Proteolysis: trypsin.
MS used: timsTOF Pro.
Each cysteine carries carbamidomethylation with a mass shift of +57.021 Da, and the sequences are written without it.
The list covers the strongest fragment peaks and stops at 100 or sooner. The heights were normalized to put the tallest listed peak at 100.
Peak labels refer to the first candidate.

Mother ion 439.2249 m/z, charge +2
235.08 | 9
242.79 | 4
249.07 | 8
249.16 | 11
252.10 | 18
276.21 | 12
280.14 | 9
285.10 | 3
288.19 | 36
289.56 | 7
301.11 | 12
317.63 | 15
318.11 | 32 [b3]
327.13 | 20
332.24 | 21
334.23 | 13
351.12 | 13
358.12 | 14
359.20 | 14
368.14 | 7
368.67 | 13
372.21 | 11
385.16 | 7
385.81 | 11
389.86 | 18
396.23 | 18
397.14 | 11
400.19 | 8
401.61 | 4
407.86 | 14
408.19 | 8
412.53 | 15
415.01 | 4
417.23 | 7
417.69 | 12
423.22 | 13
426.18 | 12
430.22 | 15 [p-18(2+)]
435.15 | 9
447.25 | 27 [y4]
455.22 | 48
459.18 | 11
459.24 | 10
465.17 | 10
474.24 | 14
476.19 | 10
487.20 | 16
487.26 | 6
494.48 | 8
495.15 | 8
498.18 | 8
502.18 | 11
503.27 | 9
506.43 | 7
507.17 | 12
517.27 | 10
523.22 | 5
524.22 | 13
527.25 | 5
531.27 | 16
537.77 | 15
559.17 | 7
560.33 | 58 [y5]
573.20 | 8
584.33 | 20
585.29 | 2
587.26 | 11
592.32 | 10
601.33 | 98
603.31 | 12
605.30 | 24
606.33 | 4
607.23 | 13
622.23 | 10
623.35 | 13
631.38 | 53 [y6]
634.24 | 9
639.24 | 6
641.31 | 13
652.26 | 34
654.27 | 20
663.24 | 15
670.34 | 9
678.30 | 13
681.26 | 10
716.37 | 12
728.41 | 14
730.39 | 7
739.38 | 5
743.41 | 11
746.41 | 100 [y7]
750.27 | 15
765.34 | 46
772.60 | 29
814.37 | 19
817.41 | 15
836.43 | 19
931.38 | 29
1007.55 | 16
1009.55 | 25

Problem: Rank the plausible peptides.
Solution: MDAIDGKK
Confidence: 0.95
Also possible: none in contention

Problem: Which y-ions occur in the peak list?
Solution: y4, y5, y6 and y7.

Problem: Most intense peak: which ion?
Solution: m/z: 746.41 | Ion: y7 | Description: the last 7 residues (DAIDGKK), charge 1+